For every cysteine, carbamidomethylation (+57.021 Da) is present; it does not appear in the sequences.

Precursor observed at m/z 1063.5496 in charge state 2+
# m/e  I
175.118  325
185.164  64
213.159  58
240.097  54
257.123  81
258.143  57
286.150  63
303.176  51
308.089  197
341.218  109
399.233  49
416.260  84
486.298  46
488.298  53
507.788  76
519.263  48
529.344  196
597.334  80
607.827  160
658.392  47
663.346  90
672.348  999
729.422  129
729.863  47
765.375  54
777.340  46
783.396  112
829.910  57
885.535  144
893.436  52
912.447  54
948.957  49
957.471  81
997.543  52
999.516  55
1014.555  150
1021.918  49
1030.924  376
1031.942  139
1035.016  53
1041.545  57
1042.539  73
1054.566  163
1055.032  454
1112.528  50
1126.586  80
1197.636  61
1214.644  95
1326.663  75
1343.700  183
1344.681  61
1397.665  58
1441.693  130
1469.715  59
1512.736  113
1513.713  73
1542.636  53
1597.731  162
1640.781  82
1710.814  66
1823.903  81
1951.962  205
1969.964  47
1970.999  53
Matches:
1. VLQQQADEAEERAEILQR [99%]
PTMs: none | Molecular formula: C88H148N28O33 | Calculated mass: 2125.0764 Da | Error: +3.9 ppm | Explained intensity: 70% | Bonds covered: 13 of 17 | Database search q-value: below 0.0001 | Source protein: Tropomyosin alpha-3 chain isoform X5 (tpm3, A0AC58HXM2) | Taxon: Danio rerio
Peak annotations: 175.12 y1 +R, 303.18 y2 +Q, 416.26 y3 +L, 529.34 y4 +I, 658.39 y5 +E, 729.42 y6 +A, 1014.56 y8 +ER, 1214.64 y10 +AE, 607.83 y10++, 1343.70 y11 +E, 672.35 y11++, 729.86 y12++ +D, 765.38 y13++ +A, 893.44 y15++ +QQ, 957.47 y16++ +Q, 213.16 b2 +VL, 341.22 b3 +Q, 597.33 b5 +QQ, 783.40 b7 +AD, 912.45 b8 +E, 1112.53 b10 +AE, 1397.67 b12 +ER, 1597.73 b14 +AE, 1710.81 b15 +I, 1823.90 b16 +L, 1951.96 b17 +Q, 286.15 y2-NH3, 399.23 y3-NH3, 997.54 y8-NH3, 1126.59 y9-NH3, 1326.66 y11-NH3, 663.35 y11-H2O++, 1441.69 y12-NH3, 1512.74 y13-NH3, 1640.78 y14-NH3, 948.96 y16-NH3++, 185.16 a2, 1055.03 parent-NH3++, 257.12 int(QQ)

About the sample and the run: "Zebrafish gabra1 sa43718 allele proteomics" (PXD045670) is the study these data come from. Sample from Danio rerio. Experimental condition: material: whole brain homogenate. Proteins were digested with trypsin. Note that the instrument was Q Exactive.